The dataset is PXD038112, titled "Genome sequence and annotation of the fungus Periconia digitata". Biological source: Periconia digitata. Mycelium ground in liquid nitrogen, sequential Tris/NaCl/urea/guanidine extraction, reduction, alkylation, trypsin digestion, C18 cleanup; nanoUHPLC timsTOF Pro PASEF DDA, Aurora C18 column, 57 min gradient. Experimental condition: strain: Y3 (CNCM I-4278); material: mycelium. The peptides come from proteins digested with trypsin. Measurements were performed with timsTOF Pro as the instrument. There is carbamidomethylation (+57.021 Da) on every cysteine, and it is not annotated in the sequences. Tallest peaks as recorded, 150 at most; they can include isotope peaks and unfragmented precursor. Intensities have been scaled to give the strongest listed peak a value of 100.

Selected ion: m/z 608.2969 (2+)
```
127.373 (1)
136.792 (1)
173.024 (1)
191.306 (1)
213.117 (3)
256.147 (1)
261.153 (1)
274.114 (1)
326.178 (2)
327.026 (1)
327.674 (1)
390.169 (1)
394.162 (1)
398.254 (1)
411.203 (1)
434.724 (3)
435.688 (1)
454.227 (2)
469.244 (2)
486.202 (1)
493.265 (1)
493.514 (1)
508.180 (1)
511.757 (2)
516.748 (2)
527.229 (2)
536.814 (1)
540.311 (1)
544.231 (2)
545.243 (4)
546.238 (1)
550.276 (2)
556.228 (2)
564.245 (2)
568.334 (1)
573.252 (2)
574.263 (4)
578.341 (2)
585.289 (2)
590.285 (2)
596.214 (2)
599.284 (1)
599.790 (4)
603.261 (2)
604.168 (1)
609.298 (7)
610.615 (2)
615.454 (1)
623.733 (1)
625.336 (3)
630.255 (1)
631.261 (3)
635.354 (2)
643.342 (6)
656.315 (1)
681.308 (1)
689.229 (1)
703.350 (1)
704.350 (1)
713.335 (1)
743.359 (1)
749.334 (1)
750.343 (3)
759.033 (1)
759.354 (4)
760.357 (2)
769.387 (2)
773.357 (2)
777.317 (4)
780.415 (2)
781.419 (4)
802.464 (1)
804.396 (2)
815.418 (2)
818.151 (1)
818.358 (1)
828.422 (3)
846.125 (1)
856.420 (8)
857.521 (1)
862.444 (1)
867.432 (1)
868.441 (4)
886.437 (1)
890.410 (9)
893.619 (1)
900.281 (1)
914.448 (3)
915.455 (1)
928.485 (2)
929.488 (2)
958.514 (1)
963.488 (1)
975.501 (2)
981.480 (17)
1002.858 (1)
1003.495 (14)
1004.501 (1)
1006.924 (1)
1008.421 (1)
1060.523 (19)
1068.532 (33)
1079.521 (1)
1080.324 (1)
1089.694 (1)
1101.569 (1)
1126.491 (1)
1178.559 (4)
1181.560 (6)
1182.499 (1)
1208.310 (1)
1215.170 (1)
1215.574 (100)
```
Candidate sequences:
- FSGGSHGFLIGH 0.99
Modified residues: none
Elemental formula: C56H78N16O15
Monoisotopic mass: 1214.5833 Da
Mass error: -3.3 ppm
Intensity explained: 34%
Cleavages seen: 10 of 11
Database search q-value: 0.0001
Protein's organism: Periconia digitata
Termini: one end was not made by the enzyme
Residues whose order the peaks leave open: none
Marked peaks: 274.114 [b3-H2O]; 326.178 [y3]; 545.243 [a6]; 573.252 [b6]; 599.284 [prec-H2O++]; 599.790 [prec-NH3++]; 630.255 [b7]; 643.342 [y6]; 749.334 [a8]; 777.317 [b8]; 780.415 [y7]; 867.432 [y8]; 890.410 [b9]; 963.488 [y10-H2O]; 975.501 [a10]; 981.480 [y10]; 1003.495 [b10]; 1004.501 [b10 iso1]; 1060.523 [b11]; 1068.532 [y11]